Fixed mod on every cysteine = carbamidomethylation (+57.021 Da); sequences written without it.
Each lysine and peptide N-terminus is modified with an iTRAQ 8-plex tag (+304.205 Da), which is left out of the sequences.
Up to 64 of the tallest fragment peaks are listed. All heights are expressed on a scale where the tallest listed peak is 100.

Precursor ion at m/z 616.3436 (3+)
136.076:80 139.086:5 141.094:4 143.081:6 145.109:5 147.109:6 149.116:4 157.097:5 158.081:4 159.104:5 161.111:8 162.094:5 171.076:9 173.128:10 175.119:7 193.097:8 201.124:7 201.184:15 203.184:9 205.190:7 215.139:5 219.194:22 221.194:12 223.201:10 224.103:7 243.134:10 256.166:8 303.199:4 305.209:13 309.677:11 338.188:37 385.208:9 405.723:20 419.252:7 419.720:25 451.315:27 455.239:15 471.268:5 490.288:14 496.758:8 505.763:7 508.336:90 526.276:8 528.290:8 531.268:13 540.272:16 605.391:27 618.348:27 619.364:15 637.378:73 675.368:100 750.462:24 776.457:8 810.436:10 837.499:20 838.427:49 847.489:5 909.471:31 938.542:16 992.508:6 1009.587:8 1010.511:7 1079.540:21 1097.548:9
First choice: GGAQGYATSLEGK
Reliability: 0.99
PTMs: only the fixed ones
Cleavages seen: 11 of 12
Observed mass: 1846.009 Da
Stretches of unproven order: G1-G2
Peak annotations: 136.076 = imm Y | 173.128 = SL-CO internal | 201.124 = SL internal | 215.139 = LE-CO internal | 243.134 = LE internal | 305.209 = cleaved tag | 419.252 = b2 | 451.315 = y1 | 490.288 = b3 | 508.336 = y2 | 618.348 = b4 | 619.364 = y3-H2O | 637.378 = y3 | 675.368 = b5 | 750.462 = y4 | 810.436 = a6 | 837.499 = y5 | 838.427 = b6 | 909.471 = b7 | 938.542 = y6 | 992.508 = b8-H2O | 1009.587 = y7 | 1010.511 = b8 | 1079.540 = b9-H2O | 1097.548 = b9

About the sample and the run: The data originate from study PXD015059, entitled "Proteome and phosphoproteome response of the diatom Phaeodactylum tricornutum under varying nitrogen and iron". This sample is of Phaeodactylum tricornutum origin. Proteolytic enzyme: trypsin. Instrument used: LTQ Orbitrap Velos.